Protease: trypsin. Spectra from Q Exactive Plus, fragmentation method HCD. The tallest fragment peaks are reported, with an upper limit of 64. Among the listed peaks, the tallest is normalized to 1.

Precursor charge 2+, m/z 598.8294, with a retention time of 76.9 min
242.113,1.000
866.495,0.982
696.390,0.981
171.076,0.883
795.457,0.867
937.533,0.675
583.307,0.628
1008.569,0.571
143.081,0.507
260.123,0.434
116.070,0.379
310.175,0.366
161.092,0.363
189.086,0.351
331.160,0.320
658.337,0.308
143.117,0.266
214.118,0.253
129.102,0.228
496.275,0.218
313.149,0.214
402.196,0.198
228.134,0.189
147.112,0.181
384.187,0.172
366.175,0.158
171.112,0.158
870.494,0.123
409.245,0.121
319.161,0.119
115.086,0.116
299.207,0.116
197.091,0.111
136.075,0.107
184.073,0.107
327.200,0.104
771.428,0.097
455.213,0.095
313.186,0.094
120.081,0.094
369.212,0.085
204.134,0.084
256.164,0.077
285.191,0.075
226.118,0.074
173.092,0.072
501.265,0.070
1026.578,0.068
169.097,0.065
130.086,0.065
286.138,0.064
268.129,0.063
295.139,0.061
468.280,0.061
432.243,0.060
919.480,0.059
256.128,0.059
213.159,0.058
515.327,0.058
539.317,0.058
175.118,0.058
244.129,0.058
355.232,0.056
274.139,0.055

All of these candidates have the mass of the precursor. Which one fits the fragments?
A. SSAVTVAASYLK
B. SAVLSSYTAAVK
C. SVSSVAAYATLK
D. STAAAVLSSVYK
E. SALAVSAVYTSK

Candidate D.

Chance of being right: 99%
Matched peaks:
115.086 internal AA-28
129.102 y1-18
130.086 y1-17
136.075 imm Y
143.081 internal AA
143.117 internal AV-28
147.112 y1
161.092 a2
171.076 b2-18
171.112 internal AV
173.092 internal TA
189.086 b2
213.159 internal VL
214.118 internal AAA
226.118 internal TAA-18
242.113 b3-18
244.129 internal TAA
256.128 internal SSV-18
260.123 b3
274.139 internal SSV
310.175 y2
313.149 b4-18
313.186 internal AAAV
331.160 b4
355.232 internal AAVL
384.187 b5-18
402.196 b5
409.245 y3
496.275 y4
501.265 b6
583.307 y5
696.390 y6
795.457 y7
866.495 y8
937.533 y9
1008.569 y10